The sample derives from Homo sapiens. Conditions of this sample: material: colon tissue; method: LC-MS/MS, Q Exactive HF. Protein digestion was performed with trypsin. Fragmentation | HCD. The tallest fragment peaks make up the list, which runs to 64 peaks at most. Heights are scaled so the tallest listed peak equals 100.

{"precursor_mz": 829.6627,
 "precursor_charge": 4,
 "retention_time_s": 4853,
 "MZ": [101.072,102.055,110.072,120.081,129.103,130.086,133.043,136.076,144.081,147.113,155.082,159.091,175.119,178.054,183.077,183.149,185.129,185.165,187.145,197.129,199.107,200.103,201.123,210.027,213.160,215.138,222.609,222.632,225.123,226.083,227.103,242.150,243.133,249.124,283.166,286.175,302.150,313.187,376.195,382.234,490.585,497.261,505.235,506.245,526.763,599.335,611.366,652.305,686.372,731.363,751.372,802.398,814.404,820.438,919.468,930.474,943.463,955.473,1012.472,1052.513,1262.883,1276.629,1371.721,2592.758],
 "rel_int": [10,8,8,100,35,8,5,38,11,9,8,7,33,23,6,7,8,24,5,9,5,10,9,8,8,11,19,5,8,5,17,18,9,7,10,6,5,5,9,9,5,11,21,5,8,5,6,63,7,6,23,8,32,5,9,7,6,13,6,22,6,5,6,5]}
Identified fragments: 101.072 -> Imm-Q; 102.055 -> a1; 110.072 -> Imm-H; 120.081 -> Imm-F; 175.119 -> y1; 286.175 -> int. ATI; 302.150 -> int. PGF; 376.195 -> y3; 505.235 -> y4; 526.763 -> y9 2+; 652.305 -> y5; 751.372 -> y6; 955.473 -> y8; 1052.513 -> y9
Leading candidate: EGEIAIHNSDGQQATILKEDLPGFVFESNR selected as M+1 [55%]